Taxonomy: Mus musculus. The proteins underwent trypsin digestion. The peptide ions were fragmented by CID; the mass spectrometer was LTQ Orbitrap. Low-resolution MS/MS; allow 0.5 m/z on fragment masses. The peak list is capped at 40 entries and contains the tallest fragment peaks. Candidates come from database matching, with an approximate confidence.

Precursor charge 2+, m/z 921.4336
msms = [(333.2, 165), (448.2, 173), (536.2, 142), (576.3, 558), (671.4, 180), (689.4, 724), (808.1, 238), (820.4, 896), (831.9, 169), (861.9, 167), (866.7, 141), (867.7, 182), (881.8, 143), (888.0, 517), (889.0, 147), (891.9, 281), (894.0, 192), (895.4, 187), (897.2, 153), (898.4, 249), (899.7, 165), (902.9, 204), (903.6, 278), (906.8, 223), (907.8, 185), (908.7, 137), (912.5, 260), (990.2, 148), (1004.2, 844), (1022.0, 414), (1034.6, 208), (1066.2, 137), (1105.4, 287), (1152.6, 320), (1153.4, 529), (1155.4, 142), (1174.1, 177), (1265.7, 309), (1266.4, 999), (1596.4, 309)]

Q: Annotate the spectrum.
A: 333.2 is y3 +SAR, 448.2 is y4 +D, 576.3 is y5 +Q, 689.4 is y6 +L, 820.4 is y7 +M, 1034.6 is y9 +TL, 1105.4 is y10 +A, 808.1 is b7, 1153.4 is b10 +TLM, 1266.4 is b11 +L, 1596.4 is b14 +QDS, 671.4 is y6-H2O, 1004.2 is b9-H2O, 912.5 is precursor-H2O++

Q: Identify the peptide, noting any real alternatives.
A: [Acetyl]-SDEVTYATLMLQDSAR - 99%

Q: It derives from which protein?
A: C-type lectin domain family 12 member B (Clec12b, Q149M0), residues 2 to 17.

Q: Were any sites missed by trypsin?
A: No missed sites.

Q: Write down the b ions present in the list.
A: b7, b10, b11 and b14.

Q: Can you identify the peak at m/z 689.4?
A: m/z 689.4 = y6; the last 6 residues (LQDSAR), charge 1+.